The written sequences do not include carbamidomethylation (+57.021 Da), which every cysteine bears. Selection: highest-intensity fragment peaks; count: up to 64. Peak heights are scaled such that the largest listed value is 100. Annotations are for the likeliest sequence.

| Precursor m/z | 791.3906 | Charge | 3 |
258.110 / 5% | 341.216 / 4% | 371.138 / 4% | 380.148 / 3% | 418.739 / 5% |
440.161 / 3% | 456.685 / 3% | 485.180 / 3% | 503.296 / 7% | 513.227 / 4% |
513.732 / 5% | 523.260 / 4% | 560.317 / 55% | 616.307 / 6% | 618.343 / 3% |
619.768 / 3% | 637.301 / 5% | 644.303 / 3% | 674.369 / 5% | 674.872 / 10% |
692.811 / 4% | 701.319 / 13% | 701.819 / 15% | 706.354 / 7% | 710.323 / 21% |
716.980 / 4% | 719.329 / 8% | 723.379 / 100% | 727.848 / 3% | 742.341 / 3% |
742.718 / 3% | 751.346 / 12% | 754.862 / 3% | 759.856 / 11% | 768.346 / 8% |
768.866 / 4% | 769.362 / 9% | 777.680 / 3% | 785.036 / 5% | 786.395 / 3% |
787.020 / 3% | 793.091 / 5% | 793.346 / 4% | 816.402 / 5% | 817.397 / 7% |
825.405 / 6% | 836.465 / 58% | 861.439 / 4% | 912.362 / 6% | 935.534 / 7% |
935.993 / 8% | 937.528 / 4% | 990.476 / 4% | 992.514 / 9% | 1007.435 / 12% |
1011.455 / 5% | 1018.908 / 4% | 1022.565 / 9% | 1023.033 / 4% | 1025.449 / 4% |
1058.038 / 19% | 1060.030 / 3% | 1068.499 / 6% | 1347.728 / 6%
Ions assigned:
y8: 935.534
y9: 1022.565
y12: 1347.728
y12^2+: 674.369
y18^2+: 992.514
y19^2+: 1058.038
b2: 258.110
b8: 912.362
b8^2+: 456.685
b9: 1025.449
b9^2+: 513.227
b13^2+: 719.329
b3-H2O: 371.138
b4-H2O: 485.180
b9-H2O: 1007.435
b13-H2O^2+: 710.323
b18-H2O^2+: 990.476
b9^2+ isotope: 513.732
Possible identities:
- EQMNGNTHIPDLSILYGNTVR: 90%
PTMs: none; Formula: C101H162N30O34S; Monoisotopic mass: 2371.1590 Da; Intensity explained: 23%; Precursor neutral mass: 2371.150 Da; Residues the ladder does not order: E1-Q2, N4-H8, P10-L12, I14-R21

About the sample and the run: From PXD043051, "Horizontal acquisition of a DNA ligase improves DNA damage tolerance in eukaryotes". Sample from Adineta vaga. Recorded for this sample: material: whole animal soluble protein extract. Digestion enzyme: trypsin. The instrument used was timsTOF Pro.